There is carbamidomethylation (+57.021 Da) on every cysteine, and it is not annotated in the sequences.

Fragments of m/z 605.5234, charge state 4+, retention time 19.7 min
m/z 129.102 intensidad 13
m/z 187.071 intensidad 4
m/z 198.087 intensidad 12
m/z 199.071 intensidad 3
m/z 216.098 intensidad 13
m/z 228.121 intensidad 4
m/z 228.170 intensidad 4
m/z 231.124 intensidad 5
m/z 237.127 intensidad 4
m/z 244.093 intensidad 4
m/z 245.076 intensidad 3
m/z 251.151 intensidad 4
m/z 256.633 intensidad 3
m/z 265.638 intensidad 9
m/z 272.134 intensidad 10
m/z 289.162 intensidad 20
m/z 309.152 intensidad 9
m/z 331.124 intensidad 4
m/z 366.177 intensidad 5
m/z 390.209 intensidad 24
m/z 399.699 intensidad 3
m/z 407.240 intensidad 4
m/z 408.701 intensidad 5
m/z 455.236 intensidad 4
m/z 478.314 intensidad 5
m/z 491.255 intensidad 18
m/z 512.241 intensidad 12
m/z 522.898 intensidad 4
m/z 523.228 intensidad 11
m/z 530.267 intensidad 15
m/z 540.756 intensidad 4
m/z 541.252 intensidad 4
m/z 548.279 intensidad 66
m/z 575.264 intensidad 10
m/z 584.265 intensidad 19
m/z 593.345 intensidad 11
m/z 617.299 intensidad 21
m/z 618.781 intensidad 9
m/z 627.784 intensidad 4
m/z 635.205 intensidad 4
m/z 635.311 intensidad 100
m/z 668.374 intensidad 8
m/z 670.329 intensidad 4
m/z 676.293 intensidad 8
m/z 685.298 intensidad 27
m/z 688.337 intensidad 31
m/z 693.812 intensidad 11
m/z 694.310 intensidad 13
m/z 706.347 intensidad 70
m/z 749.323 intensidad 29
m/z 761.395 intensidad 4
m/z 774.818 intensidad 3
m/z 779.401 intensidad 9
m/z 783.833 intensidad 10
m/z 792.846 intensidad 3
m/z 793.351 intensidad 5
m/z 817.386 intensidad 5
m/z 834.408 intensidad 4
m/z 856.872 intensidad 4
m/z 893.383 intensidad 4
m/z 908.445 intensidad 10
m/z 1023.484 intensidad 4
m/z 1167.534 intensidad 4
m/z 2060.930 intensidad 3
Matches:
* VKHLDGEEDGSSDQSQASGTTGGR selected as M+1	fairly confident
Formula: C94H152N32O43 | From protein: Melanoma-associated antigen D2 (MAGED2, Q9UNF1) | Location: 180-203 | Taxon: Homo sapiens | Measured neutral mass: 2418.064 Da (M+1 peak) | Stretches of unproven order: V1-K2, H3-L4, G6-E7, G22-R24
Identified fragments: {"635.311": "y7", "706.347": "y8", "548.279": "y6", "688.337": "y8-H2O", "749.323": "b14^2+", "685.298": "b13^2+", "390.209": "y4", "617.299": "y7-H2O", "289.162": "y3", "584.265": "b11^2+", "491.255": "y5", "530.267": "y6-H2O", "216.098": "internal QS", "198.087": "internal QS-H2O", "512.241": "b9^2+", "593.345": "b5", "575.264": "b11-H2O^2+", "783.833": "b15-H2O^2+", "908.445": "b8", "272.134": "y3-NH3", "618.781": "b12-H2O^2+", "779.401": "b7", "265.638": "y6-H2O^2+", "309.152": "y7-H2O^2+", "676.293": "b13-H2O^2+", "408.701": "y9-H2O^2+", "793.351": "b15^2+ 13C", "366.177": "internal HLD", "478.314": "b4", "817.386": "y9-NH3", "627.784": "b12^2+", "244.093": "internal DQ", "1023.484": "b9", "834.408": "y9", "331.124": "internal SDQ", "228.170": "b2", "251.151": "internal HL", "540.756": "b10^2+", "1167.534": "b11", "761.395": "b7-H2O", "237.127": "y5-H2O^2+", "856.872": "b16^2+", "187.071": "internal GE", "792.846": "b15^2+", "245.076": "internal ED"}

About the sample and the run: The sample was taken from Homo sapiens. The peptides result from digestion with trypsin. MS2 fragmentation method: HCD.